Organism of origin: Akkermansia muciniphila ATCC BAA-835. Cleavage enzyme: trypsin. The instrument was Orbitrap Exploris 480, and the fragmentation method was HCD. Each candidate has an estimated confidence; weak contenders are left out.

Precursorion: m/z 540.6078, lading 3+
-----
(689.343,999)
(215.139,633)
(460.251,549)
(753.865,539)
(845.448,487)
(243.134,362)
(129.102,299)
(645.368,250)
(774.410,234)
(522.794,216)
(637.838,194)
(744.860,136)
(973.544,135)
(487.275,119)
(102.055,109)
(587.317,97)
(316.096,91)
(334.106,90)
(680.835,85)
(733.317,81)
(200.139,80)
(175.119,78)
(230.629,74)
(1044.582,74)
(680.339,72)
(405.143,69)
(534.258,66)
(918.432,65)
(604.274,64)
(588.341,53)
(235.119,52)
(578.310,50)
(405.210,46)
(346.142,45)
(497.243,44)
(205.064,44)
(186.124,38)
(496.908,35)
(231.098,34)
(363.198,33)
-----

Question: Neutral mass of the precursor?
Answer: Neutral mass = 3 × (m/z − 1.00728) = 1618.802 Da.

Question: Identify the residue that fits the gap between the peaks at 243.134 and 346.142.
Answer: They sit 103.008 apart, and that matches cysteine (C) (residue mass 103.009).

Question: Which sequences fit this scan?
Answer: LECTEAKAEGKPTSR (very high, 99%)

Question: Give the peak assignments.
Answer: imm E 102.055, y1 175.119, internal GK 186.124, internal AK 200.139, internal CT 205.064, a2 215.139, y4²⁺ 230.629, internal TE 231.098, b2 243.134, internal ECT-H2O 316.096, internal ECT 334.106, b3 346.142, y3 363.198, internal CTEA 405.143, y4 460.251, y9²⁺ 487.275, y10²⁺ 522.794, y11-H2O²⁺ 578.310, y11²⁺ 587.317, y5 588.341, y12²⁺ 637.838, y6 645.368, y13-H2O²⁺ 680.339, y13-NH3²⁺ 680.835, y13²⁺ 689.343, y14-H2O²⁺ 744.860, y14²⁺ 753.865, y7 774.410, y8 845.448, y9 973.544, y10 1044.582